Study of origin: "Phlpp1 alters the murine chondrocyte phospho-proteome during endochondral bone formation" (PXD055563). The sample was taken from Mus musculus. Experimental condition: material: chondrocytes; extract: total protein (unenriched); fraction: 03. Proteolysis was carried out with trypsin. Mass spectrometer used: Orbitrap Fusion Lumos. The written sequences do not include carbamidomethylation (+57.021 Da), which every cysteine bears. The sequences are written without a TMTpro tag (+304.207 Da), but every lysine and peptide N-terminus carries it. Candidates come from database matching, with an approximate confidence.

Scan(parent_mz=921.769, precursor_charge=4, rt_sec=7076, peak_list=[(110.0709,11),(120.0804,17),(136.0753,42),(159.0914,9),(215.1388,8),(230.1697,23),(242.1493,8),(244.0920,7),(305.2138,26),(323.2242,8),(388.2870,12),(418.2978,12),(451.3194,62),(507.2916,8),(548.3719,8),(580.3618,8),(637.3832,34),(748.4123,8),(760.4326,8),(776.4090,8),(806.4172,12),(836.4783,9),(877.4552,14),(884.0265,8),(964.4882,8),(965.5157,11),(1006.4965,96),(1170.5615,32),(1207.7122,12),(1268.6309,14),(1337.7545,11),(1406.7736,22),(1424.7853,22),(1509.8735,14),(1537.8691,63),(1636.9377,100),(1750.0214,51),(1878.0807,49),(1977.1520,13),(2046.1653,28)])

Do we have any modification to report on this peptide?
No, none.

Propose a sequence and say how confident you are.
LENDKESLVLQVSVLTDQVEAQGEK 99%

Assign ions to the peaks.
b9 1636.9377, b8 1537.8691, y1 451.3194, b10 1750.0214, b11 1878.0807, y3 637.3832, b13-H2O 2046.1653, whole tag 305.2138, b7 1424.7853, b7-H2O 1406.7736, a8 1509.8735, b12 1977.1520, b1 418.2978, b6 1337.7545, y6 965.5157, y5 836.4783, b4 776.4090, b8-H2O 2+ 760.4326, internal LT 215.1388, y2 580.3618, y4-NH3 748.4123, internal LQ 242.1493, internal EN 244.0920

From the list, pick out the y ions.
y1, y2, y3, y5 and y6.

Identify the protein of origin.
Liprin-beta-1 (Ppfibp1, Q8C8U0), residues 109 to 133.

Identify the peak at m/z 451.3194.
You are looking at y1 at m/z 451.3194, which corresponds to the last residue (K), charge 1+.